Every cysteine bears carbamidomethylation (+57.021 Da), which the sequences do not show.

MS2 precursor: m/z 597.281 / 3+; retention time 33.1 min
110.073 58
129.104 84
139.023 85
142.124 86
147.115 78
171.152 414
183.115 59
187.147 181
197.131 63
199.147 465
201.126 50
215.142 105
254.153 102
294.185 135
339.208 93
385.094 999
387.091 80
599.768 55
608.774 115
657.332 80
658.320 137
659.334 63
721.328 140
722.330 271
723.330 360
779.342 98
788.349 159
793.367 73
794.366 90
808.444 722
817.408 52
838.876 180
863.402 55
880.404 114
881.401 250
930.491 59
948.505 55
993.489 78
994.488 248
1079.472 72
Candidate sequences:
- LTEMVHTDHESSEFK 99%
Modified residues: none
Molecular formula: C76H116N20O28S
Matched intensity: 22%
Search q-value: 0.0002
From protein: Lipid II isoglutaminyl synthase (glutamine-hydrolyzing) subunit MurT (murT, A0A5F0MXP9)
Location: 244-258
Taxon: Carnobacterium divergens
Observed mass: 1788.821 Da
Matched peaks: a2 (187.147), y14^2 (838.876), y13^2 (788.349), y2 (294.185), y10^2 (608.774), b2 (215.142), y13-H2O^2 (779.342), y1-H2O (129.104), y1 (147.115), y9 (1079.472), b2-H2O (197.131), H immonium (110.073), y10-H2O^2 (599.768), y7 (863.402)

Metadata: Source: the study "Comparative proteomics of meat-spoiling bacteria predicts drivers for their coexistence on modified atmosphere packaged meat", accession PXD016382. Experimental condition: material: bacterial cells; medium: meat simulation medium; time: exponential growth phase. Proteins were proteolysed with trypsin. MS2 spectra: HCD, acquired on Q Exactive HF-X.